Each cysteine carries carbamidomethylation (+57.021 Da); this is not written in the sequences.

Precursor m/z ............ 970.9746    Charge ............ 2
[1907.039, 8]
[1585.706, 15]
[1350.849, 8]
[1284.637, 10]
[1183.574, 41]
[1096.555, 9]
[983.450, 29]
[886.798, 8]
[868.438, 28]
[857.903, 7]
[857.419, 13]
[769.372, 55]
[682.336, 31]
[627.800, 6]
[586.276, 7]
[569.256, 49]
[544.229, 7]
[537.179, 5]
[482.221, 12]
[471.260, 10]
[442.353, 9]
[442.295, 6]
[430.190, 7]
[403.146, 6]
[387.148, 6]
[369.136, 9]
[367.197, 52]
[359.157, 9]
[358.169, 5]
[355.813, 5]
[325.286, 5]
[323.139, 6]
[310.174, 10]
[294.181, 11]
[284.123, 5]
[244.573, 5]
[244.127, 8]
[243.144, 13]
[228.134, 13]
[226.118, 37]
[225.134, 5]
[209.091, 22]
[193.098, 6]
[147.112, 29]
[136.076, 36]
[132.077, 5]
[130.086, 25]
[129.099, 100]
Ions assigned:
130.086	y1-NH3
136.076	immonium Y
147.112	y1
228.134	b2
243.144	int. NK
244.127	int. KD
310.174	y2
358.169	int. NKD
359.157	int. KDD
367.197	y3
403.146	int. DDAT
430.190	int. KDDA
471.260	b4
482.221	y4
569.256	y5
586.276	b5
682.336	y6
769.372	y7
857.419	y16(2+)
868.438	y8
983.450	y9
1096.555	y10
1183.574	y11
1284.637	y12
1585.706	y15
Leading candidate: INKDDATSIDVSLSDGYK (high)
PTMs: none | Mass error: -1.5 ppm | Share of listed intensity explained: 64% | Bond coverage: 16 of 17 | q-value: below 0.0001 | Source protein: Lipoprotein (HMPREF9195_01444, A0AA87NQL0) | Measured neutral mass: 1939.935 Da

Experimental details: The protein sample was treated with trypsin for digestion. What were the spectra measured on? Q Exactive.